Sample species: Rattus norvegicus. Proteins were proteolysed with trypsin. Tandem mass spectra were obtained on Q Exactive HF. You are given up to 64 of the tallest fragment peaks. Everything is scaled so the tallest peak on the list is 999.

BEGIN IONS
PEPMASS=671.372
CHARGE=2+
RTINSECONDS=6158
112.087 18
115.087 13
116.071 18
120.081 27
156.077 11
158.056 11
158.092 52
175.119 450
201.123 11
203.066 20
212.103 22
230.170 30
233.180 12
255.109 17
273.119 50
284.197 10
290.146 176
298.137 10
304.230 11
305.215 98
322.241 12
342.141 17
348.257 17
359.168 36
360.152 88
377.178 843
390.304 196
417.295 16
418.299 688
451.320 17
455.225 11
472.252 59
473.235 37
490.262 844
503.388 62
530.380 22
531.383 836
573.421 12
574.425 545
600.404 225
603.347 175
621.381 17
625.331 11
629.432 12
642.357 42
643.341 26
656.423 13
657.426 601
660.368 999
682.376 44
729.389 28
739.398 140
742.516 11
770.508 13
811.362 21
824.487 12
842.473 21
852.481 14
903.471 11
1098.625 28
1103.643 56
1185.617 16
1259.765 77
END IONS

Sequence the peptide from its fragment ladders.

Precursor neutral mass is 1340.729 Da (m/z 671.372, charge state 2+).

The y-ion series, read from the C-terminus, with a start of 19.018 (water plus a proton):
y1 175.119: +156.101 = R
y2 290.146: +115.027 = D
y3 377.178: +87.032 = S
y4 490.262: +113.084 = L/I
y5 603.347: +113.085 = L/I
y6 660.368: +57.021 = G
y7 811.362: +150.994 = C(+47.98)
MH+ minus the last y ion: 530.37 = maybe L/I + L/I, after taking off the terminal +304.21

b-ion series, N-terminus onward, starting at 1.007 (a proton):
b1 418.299: +417.292 = L/I with the terminal +304.21
b2 531.383: +113.084 = L/I
b3 682.376: +150.993 = C(+47.98)
b4 739.398: +57.022 = G
b5 852.481: +113.083 = L/I

So the match is (tmtpro)-LLC(triox)GLLSDR, and its mass works out to 1340.729 Da. The ladders do not distinguish L from I.

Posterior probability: 0.90
Fragment ions:
175.12,y1
290.15,y2
377.18,y3
490.26,y4
603.35,y5
660.37,y6
811.36,y7
418.30,b1
531.38,b2
682.38,b3
739.40,b4
852.48,b5
158.09,y1-NH3
273.12,y2-NH3
359.17,y3-H2O
360.15,y3-NH3
472.25,y4-H2O
473.24,y4-NH3
642.36,y6-H2O
643.34,y6-NH3
390.30,a1
503.39,a2
824.49,a5
201.12,int. LS
203.07,int. SD
284.20,int. GLL
112.09,immonium R-NH3
305.22,tag ion